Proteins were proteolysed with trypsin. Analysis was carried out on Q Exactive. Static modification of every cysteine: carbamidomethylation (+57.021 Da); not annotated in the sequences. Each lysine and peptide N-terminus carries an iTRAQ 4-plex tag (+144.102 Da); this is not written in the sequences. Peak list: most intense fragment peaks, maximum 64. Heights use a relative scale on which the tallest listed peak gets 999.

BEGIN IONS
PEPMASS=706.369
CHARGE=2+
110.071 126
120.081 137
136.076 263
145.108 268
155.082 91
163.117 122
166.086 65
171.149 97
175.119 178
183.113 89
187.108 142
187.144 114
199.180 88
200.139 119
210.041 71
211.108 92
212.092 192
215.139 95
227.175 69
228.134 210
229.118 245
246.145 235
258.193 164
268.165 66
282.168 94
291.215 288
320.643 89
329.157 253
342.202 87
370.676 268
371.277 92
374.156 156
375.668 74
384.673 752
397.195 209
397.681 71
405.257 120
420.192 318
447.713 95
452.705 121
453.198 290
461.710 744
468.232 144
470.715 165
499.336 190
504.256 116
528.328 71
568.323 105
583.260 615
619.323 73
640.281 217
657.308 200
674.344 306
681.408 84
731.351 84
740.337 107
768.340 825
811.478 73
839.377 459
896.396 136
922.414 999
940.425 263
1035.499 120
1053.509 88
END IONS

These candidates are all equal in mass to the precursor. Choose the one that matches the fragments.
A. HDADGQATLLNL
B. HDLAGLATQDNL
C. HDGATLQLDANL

HDADGQATLLNL, listed as A.

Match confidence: 99%
Annotated peaks: immonium H = 110.071 | intact tag = 145.108 | int TL-CO = 187.144 | int LL-CO = 199.180 | int TL = 215.139 | int LL = 227.175 | y2-H2O = 228.134 | y2-NH3 = 229.118 | y2 = 246.145 | b1 = 282.168 | y3-NH3 = 342.202 | b6-H2O²⁺ = 375.668 | b6²⁺ = 384.673 | b2 = 397.195 | b7²⁺ = 420.192 | b8-H2O²⁺ = 461.710 | b3 = 468.232 | b8²⁺ = 470.715 | b4 = 583.260 | b5 = 640.281 | b6 = 768.340 | b7 = 839.377 | b8-H2O = 922.414 | b8 = 940.425 | b9-H2O = 1035.499 | b9 = 1053.509